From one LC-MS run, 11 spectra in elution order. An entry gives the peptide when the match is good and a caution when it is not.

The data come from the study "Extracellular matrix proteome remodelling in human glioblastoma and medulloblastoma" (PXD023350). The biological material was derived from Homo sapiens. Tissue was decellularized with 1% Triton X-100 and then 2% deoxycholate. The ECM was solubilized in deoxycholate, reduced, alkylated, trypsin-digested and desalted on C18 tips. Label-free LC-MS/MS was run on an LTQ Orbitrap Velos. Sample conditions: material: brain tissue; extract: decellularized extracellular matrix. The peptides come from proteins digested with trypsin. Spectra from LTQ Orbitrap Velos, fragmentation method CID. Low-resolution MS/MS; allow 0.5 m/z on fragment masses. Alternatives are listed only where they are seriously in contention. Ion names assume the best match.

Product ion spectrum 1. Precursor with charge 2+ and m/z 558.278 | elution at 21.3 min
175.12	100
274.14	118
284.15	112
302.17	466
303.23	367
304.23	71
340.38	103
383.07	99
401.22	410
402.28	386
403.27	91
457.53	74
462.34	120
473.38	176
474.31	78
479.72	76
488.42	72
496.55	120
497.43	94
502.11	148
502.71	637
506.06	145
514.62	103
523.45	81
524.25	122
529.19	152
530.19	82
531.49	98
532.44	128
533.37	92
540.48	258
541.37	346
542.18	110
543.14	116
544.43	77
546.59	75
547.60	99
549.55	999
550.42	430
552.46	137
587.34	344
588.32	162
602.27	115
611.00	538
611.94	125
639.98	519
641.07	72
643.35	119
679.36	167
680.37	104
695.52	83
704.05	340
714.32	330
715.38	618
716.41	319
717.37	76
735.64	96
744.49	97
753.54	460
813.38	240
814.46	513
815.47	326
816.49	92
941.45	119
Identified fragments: 175.12 (y1 +R); 303.23 (y2 +Q); 402.28 (y3 +V); 473.38 (y4 +A); 587.34 (y5 +N); 715.38 (y6 +Q); 814.46 (y7 +V); 302.17 (b2 +(cam)-DE); 401.22 (b3 +V); 529.19 (b4 +Q); 643.35 (b5 +N); 714.32 (b6 +A); 813.38 (b7 +V); 941.45 (b8 +Q); 284.15 (b2-H2O); 274.14 (a2); 549.55 (p-H2O++); 403.27 (y3 M+1); 588.32 (y5 M+1); 716.41 (y6 M+1); 815.47 (y7 M+1)
Best candidate: (cam)-DEVQNAVQR
Assignment confidence: 0.55
Lower-ranked matches: DE(cam)VQNAVQR, 0.10; D(cam)EVQNAVQR, 0.10
The doubt is over which residue is modified.

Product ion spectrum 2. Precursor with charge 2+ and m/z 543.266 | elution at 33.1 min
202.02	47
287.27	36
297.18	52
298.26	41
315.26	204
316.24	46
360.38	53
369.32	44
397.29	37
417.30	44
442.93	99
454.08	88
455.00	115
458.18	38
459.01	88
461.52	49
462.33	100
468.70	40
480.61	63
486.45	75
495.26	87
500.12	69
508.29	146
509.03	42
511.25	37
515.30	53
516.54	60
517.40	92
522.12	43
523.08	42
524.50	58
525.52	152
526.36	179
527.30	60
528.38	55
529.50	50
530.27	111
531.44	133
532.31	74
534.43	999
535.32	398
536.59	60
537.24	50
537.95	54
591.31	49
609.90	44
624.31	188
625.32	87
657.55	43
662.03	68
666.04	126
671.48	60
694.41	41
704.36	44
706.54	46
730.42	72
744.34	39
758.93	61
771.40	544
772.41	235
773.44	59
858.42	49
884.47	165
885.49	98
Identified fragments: nothing assigned
Best candidate: no peptide assigned

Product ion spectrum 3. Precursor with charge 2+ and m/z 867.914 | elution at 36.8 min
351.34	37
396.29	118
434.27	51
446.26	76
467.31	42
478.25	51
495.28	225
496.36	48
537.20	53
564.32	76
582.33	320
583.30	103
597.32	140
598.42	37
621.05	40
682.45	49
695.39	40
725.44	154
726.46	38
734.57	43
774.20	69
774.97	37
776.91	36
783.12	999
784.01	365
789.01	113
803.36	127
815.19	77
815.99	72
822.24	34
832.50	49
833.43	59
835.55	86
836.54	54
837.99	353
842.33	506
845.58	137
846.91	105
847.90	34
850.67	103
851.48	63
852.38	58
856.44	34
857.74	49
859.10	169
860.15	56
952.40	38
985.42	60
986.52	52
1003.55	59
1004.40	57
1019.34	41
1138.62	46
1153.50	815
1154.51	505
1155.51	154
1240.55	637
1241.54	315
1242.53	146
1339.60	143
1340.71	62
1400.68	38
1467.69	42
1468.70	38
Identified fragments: 434.27 (y3 +VC(cam)R); 597.32 (y4 +Y); 985.42 (y8); 1153.50 (y10 +PA); 1240.55 (y11 +S); 1339.60 (y12 +V); 1467.69 (y13 +Q); 783.12 (y14++ +P); 396.29 (b3 +(cam)-LPQ); 495.28 (b4 +V); 582.33 (b5 +S); 952.40 (b9); 1138.62 (b11 +GE); 1400.68 (b13 +YV); 725.44 (y13-H2O++); 478.25 (b4-NH3); 564.32 (b5-H2O); 467.31 (a4); 859.10 (p-H2O++); 496.36 (b4 M+1); 583.30 (b5 M+1); 598.42 (y4 M+1); 1154.51 (y10 M+1); 1241.54 (y11 M+1); 1340.71 (y12 M+1); 1468.70 (y13 M+1)
Best candidate: (cam)-LPQVSPADSGEYVC(cam)R
Assignment confidence: 0.65

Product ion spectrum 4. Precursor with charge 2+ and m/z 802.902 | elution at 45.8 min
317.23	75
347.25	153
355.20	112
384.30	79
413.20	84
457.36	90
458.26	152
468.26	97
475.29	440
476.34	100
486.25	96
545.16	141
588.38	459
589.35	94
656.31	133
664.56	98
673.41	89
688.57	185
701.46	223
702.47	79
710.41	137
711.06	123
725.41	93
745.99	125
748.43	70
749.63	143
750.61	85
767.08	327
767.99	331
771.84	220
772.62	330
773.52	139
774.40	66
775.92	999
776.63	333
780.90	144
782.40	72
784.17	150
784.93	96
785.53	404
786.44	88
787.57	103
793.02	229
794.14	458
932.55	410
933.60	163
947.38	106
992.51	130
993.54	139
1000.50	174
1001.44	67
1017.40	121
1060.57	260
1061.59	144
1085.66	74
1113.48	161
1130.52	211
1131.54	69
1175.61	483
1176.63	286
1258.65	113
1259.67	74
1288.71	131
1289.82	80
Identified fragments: nothing assigned
Best candidate: no reliable match

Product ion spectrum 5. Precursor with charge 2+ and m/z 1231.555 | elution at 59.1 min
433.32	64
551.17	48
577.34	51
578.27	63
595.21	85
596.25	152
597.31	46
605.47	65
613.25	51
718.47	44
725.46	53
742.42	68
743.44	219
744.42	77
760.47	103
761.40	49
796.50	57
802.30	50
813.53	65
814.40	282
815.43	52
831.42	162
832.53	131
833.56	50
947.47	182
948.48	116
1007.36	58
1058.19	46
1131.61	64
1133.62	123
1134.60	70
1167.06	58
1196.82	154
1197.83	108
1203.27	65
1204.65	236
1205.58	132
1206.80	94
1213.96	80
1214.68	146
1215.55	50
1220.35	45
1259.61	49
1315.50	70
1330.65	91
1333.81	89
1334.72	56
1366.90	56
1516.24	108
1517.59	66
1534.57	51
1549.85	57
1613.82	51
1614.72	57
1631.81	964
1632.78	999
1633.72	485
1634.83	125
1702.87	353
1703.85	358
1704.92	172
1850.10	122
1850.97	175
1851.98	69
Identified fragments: 605.47 (y5); 718.47 (y6 +L); 832.53 (y7 +N); 947.47 (y8 +D); 1133.62 (y9 +W); 1204.65 (y10 +A); 1333.81 (y11 +E); 1631.81 (y14 +PSN); 1702.87 (y15 +A); 1850.10 (y16 +F); 613.25 (b5); 760.47 (b6 +F); 831.42 (b7 +A); 1614.72 (y14-NH3); 595.21 (b5-H2O); 742.42 (b6-H2O); 813.53 (b7-H2O); 814.40 (y7-H2O or b7-NH3); 761.40 (b6 M+1); 833.56 (y7 M+1); 948.48 (y8 M+1); 1134.60 (y9 M+1); 1205.58 (y10 M+1); 1334.72 (y11 M+1); 1632.78 (y14 M+1); 1703.85 (y15 M+1)
Best candidate: (cam)-GSFTYFAPSNEAWDNLDSDIR
Assignment confidence: 0.35

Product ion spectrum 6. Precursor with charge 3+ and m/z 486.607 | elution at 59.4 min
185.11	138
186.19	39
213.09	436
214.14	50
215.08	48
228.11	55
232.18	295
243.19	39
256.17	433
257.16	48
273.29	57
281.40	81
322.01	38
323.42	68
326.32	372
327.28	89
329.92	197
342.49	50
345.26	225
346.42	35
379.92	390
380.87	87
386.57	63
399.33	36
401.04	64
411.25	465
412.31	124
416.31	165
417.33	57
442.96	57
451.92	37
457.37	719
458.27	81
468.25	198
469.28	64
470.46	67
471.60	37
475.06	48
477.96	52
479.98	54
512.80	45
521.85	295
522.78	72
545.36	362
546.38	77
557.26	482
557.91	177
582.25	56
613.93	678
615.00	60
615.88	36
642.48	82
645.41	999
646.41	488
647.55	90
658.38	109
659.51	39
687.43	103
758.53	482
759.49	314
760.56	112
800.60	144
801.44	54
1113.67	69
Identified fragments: 232.18 (y2 +GR); 345.26 (y3 +L); 416.31 (y4 +A); 545.36 (y5 +E); 273.29 (y5++); 658.38 (y6 +L); 329.92 (y6++); 687.43 (b7); 800.60 (b8 +I); 457.37 (b9++ +L); 521.85 (b10++ +E); 1113.67 (b11 +A); 557.26 (b11++); 613.93 (b12++ +L); 642.48 (b13++ +G); 399.33 (y4-NH3); 468.25 (b5-NH3); 512.80 (b10-H2O++); 243.19 (a3); 417.33 (y4 M+1); 469.28 (b5-NH3 M+1); 546.38 (y5 M+1); 659.51 (y6 M+1); 801.44 (b8 M+1)
Best candidate: (cam)-AAAITSDILEALGR
Assignment confidence: 0.60
Lower-ranked matches: AAAITSD(cam)ILEALGR, 0.10
The doubt is over which residue is modified.

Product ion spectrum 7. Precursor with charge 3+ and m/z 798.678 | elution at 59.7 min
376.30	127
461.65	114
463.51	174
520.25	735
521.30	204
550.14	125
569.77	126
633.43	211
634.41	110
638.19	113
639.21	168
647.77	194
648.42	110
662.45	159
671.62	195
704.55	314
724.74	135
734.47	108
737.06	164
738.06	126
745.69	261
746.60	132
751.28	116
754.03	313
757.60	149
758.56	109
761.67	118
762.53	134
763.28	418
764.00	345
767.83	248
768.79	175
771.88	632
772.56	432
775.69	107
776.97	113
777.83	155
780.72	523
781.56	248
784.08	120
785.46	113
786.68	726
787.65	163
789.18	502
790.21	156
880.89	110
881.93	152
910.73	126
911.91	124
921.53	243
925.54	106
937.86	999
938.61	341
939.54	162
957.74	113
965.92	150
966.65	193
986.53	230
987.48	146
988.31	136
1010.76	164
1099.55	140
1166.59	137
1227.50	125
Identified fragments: 376.30 (y3 +SNR); 520.25 (y5 +GS); 633.43 (y6 +I); 921.53 (y8 +C(cam)Q); 1166.59 (y10 +NM); 647.77 (y11++ +Q); 704.55 (y12++ +L); 754.03 (y13++ +V); 986.53 (b8); 1099.55 (b9 +L); 671.62 (b11++ +QN); 737.06 (b12++ +M); 880.89 (b14++ +C(cam)Q); 937.86 (b15++ +I); 965.92 (b16++ +G); 662.45 (b11-H2O++); 521.30 (y5 M+1); 634.41 (y6 M+1); 987.48 (b8 M+1)
Best candidate: EGYC(cam)FTEVLQNMC(cam)QIGSSNR at M+1
Assignment confidence: 0.45
Lower-ranked matches: EGYC(cam)FTEVLQN(deam)MC(cam)QIGSSNR, 0.25; EGYC(cam)FTEVLQ(deam)NMC(cam)QIGSSNR, 0.10

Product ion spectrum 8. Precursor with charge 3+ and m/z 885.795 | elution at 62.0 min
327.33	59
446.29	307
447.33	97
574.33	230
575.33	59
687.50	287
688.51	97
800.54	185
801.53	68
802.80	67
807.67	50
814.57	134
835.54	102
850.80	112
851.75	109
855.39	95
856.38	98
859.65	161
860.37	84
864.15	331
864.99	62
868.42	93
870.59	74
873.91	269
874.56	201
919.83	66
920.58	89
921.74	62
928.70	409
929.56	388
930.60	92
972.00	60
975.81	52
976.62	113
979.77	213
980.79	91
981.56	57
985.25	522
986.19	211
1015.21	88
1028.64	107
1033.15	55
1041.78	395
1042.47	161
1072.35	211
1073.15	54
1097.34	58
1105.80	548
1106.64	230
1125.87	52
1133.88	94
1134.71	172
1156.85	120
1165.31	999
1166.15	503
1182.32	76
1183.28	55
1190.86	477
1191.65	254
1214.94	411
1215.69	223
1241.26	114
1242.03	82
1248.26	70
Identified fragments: 446.29 (y4); 574.33 (y5 +Q); 687.50 (y6 +I); 800.54 (y7 +I); 929.56 (y8 +E); 1028.64 (y9 +V); 979.77 (y17++); 1015.21 (y18++ +A); 1072.35 (y19++ +N); 1165.31 (y20++ +W); 1214.94 (y21++ +V); 327.33 (b3 +NLV); 814.57 (b14++); 864.15 (b15++ +V); 928.70 (b16++ +E); 985.25 (b17++ +I); 1041.78 (b18++ +I); 1105.80 (b19++ +Q); 1190.86 (b21++ +GL); 1241.26 (b22++ +T); 855.39 (b15-NH3++ or b15-H2O++); 447.33 (y4 M+1); 575.33 (y5 M+1); 688.51 (y6 M+1); 801.53 (y7 M+1); 930.60 (y8 M+1)
Best candidate: NLVWNAGALH(cam)YSDEVEIIQGLTR
Assignment confidence: 0.50
Lower-ranked matches: NLVWNAGALHYSD(cam)EVEIIQGLTR, 0.15; NLVWNAGALHYSDE(cam)VEIIQGLTR, 0.05
The doubt is over which residue is modified.

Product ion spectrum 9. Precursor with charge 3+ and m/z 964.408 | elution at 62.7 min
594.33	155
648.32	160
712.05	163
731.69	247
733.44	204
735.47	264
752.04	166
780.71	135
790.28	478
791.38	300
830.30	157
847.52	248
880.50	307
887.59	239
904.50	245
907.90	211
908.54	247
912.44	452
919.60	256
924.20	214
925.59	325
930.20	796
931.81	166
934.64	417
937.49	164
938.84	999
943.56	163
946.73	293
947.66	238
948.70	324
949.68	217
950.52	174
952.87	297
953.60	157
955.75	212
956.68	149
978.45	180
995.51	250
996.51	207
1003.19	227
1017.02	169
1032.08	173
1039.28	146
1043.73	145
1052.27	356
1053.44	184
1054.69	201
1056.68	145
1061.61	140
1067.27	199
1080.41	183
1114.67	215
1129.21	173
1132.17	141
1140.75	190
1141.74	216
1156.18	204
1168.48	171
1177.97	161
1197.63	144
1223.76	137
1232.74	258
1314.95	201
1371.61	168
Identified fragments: 733.44 (y6); 790.28 (y7 +G); 937.49 (y8 +F); 1052.27 (y9 +D); 1371.61 (y12 +DGF); 1003.19 (y19++); 1067.27 (y21++ +AG); 1140.75 (y22++ +F); 830.30 (b7); 887.59 (b8 +G); 1223.76 (b23++); 594.33 (b5-H2O or b12++); 791.38 (y7 M+1); 1053.44 (y9 M+1)
Best candidate: LTYAYFAGGDAGDAFDGFDFGD(cam)DPSDK
Assignment confidence: 0.10
Lower-ranked matches: LTYAYFAGGDAGDAFDGFDFGDD(cam)PSDK, 0.10; LTYAYFAGGDAGDAFDGFDFGDDPSD(cam)K, 0.10
The doubt is over which residue is modified.

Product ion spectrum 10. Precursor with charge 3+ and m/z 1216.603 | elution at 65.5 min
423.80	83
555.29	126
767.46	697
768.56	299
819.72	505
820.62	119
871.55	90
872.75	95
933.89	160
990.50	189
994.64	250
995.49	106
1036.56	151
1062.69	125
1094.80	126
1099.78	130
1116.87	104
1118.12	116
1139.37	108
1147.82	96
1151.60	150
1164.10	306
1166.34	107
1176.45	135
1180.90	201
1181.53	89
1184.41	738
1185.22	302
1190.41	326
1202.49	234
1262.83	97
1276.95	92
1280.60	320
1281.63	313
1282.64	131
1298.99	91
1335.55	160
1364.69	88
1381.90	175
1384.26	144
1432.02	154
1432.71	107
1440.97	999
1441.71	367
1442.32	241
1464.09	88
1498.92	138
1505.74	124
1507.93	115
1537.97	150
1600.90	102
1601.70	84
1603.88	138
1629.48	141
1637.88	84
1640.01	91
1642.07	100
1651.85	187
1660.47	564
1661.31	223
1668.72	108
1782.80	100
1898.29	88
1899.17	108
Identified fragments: 555.29 (y5); 767.46 (y7 +PD); 1094.80 (y10 +VN(deam)I); 1181.53 (y11 +S); 819.72 (y16++); 933.89 (y18++ +DL); 990.50 (y19++ +L); 1184.41 (y22++ +PQY); 1335.55 (y25++ +GDE); 1464.09 (y27++ +EE); 1507.93 (y28++ +S); 1036.56 (b9); 1151.60 (b10 +D); 1280.60 (b11 +E); 1505.74 (b13 +PQ); 1668.72 (b14 +Y); 1440.97 (b26++); 1603.88 (b29++ +PDL); 1660.47 (b30++ +L); 1498.92 (y28-H2O++); 1139.37 (b20-H2O++); 768.56 (y7 M+1); 1281.63 (b11 M+1)
Best candidate: VEYELSEEGDEPQYLDLPSTATSVN(deam)IPDLLPGR
Assignment confidence: 0.70
Lower-ranked matches: VEYELSEEGDEPQYLDLPSTATSVNIPDLLPGR at M+1, 0.10

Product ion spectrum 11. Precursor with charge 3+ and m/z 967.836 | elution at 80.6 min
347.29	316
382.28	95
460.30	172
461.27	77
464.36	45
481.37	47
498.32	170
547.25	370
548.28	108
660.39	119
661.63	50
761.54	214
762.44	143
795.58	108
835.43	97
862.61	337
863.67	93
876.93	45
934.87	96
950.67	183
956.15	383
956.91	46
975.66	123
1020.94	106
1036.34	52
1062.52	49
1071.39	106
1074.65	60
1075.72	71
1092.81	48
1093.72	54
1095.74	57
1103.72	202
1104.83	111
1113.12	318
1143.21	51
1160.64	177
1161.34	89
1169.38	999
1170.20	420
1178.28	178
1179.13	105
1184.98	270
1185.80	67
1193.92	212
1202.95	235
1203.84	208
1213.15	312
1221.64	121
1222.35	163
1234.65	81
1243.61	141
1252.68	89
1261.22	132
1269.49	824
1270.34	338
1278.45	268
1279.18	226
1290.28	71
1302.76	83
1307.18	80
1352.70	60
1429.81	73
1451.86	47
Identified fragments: 347.29 (y3 +GDR); 460.30 (y4 +L); 547.25 (y5 +S); 660.39 (y6 +L); 761.54 (y7 +T); 862.61 (y8 +T); 975.66 (y9 +L); 1074.65 (y10 +V); 1451.86 (y13 +DM(ox)D); 876.93 (y16++ +SDV); 1103.72 (y21++); 1202.95 (y23++ +PT); 498.32 (b4); 795.58 (b7 +PTV); 1092.81 (b10 +LAL); 1020.94 (b19++); 1071.39 (b20++ +T); 1178.28 (b22++ +TL); 1221.64 (b23++ +S); 1278.45 (b24++ +L); 1307.18 (b25++ +G); 1193.92 (y23-H2O++); 382.28 (b3-NH3); 481.37 (b4-NH3); 1075.72 (b10-NH3); 1169.38 (b22-H2O++); 1269.49 (b24-H2O++); 548.28 (y5 M+1); 863.67 (y8 M+1)
Best candidate: (cam)-QNVVPTVLALGSDVDM(ox)DVLTTLSLGDR
Assignment confidence: 0.55